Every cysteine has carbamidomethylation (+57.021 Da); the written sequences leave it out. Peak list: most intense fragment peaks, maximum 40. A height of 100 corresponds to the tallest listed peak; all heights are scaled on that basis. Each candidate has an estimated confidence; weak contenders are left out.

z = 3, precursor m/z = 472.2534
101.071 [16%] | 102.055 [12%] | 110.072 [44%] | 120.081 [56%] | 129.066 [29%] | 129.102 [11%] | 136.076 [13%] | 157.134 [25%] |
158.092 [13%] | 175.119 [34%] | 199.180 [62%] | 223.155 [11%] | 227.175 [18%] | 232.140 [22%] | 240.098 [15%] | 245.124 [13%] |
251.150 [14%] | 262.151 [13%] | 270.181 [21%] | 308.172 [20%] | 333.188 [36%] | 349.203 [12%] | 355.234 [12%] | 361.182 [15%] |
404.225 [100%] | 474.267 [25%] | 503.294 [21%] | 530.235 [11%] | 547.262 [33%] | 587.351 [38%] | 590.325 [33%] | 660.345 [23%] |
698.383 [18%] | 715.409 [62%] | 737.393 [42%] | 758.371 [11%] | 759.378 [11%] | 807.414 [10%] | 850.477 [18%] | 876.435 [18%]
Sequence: EQGIHIFSVAASR (high, 99%)
Matched intensity: 57% | Backbone bonds with an ion: 8 of 12 | Source protein: Collagen alpha-2(VI) chain (LOC127365708, A0A8C4HKA0) | Organism: Dicentrarchus labrax | Precursor neutral mass: 1413.738 Da
Assignments: y1 (175.119), y2 (262.151), y3 (333.188), y4 (404.225), y5 (503.294), y6 (590.325), y7 (737.393), y8 (850.477), y1-NH3 (158.092), y2-NH3 (245.124), b2-H2O (240.098), b5-H2O (547.262), b6-H2O (660.345), b7-H2O (807.414), a1 (102.055), internal-IH-CO (223.155), internal-IH (251.150), internal-GIH (308.172), imm Q (101.071), imm H (110.072), imm F (120.081)

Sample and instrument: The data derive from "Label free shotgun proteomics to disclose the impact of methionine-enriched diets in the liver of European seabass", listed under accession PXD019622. Source species: Dicentrarchus labrax. Recorded for this sample: material: liver; time: 85 days of feeding. Peptides were generated by digestion with trypsin. Spectra from Q Exactive.